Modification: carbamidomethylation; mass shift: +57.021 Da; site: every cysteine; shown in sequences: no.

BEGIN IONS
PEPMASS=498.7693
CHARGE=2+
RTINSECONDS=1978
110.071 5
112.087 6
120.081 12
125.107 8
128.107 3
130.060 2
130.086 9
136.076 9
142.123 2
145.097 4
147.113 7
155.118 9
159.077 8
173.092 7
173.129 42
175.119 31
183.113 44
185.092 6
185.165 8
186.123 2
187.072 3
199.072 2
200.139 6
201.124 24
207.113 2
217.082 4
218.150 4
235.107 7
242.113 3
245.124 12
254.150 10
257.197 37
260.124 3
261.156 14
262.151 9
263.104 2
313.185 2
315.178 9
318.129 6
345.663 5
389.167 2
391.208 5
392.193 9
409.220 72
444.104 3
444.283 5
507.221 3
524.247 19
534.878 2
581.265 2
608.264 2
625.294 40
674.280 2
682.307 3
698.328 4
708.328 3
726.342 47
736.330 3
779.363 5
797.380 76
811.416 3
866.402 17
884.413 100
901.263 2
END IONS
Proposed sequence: GKLTGMSFR
P(correct): 85%
Molecular formula: C43H73N13O12S
Calculated monoisotopic mass: 995.5222 Da
Precursor mass error: +1.8 ppm
Matched intensity: 17%
Measured neutral mass: 995.524 Da
Order not fixed by the main ion series: G1-K2, T4-M6, S7-F8
Assigned peaks: 112.087 R-NH3 immonium; 120.081 F immonium; 175.119 y1; 186.123 b2; 391.208 y3-H2O; 392.193 y3-NH3; 409.220 y3; 698.328 y6; 811.416 y7
Probably co-isolated: LSATTDFSR/2 at m/z 499.25, with 201.124 b2; 262.151 y2; 524.247 y4; 625.294 y5; 726.342 y6; 797.380 y7; 884.413 y8

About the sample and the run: Conditions of this sample: material: cell pellet. Proteins were digested with trypsin. The spectra were recorded on Q Exactive.